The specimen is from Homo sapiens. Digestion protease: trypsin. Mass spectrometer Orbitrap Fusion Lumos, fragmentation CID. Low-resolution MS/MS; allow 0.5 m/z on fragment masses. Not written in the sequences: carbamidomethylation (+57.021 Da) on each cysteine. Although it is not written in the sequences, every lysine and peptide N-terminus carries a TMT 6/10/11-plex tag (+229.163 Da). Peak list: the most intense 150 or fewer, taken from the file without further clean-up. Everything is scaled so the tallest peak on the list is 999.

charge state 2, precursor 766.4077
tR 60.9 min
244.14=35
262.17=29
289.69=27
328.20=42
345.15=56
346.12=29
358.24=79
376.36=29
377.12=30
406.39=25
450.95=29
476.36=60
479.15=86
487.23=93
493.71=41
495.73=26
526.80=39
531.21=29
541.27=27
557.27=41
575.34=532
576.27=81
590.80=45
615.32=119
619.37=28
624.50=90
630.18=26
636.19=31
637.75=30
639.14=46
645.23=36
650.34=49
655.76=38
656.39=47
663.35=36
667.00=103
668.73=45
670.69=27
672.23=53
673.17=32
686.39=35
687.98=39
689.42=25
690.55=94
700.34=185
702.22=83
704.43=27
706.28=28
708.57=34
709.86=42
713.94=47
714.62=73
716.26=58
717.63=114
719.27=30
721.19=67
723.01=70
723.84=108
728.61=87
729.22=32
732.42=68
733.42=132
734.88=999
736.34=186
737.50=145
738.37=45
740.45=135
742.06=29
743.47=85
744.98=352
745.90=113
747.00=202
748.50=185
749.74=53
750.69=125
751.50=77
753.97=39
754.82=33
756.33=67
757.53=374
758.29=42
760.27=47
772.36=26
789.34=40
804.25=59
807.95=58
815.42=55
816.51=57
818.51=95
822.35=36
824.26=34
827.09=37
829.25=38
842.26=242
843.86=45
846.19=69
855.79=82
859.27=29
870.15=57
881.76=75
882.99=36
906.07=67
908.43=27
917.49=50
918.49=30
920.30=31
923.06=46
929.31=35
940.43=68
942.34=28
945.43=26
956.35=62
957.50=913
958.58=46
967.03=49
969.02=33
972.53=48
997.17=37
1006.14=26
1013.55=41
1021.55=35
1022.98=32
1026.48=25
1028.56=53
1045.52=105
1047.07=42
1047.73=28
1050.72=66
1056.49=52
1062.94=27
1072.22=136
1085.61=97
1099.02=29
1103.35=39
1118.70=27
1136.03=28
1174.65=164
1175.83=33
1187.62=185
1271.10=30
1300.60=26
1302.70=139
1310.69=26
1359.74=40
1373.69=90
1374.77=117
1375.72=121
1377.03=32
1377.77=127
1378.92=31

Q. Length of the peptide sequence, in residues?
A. A total of 11 residues.

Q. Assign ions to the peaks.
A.
328.20	y3-NH3
345.15	y3
358.24	b1
476.36	y4
487.23	b2
575.34	y5
576.27	y5 M+1
615.32	b3
686.39	a4
757.53	precursor-H2O²⁺
818.51	y7
917.49	y8
918.49	y8 M+1
940.43	b6-NH3
957.50	b6
958.58	b6 M+1
1045.52	y9
1056.49	b7
1174.65	y10
1175.83	y10 M+1
1187.62	b8
1300.60	b9

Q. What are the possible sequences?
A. QEQVQDVMLGR [99%]

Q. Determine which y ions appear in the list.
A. y3, y4, y5, y7, y8, y9 and y10.

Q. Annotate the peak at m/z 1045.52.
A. The peak at m/z 1045.52 is y9: the last 9 residues (QVQDVMLGR), charge 1+.

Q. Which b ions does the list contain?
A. b1, b2, b3, b6, b7, b8 and b9.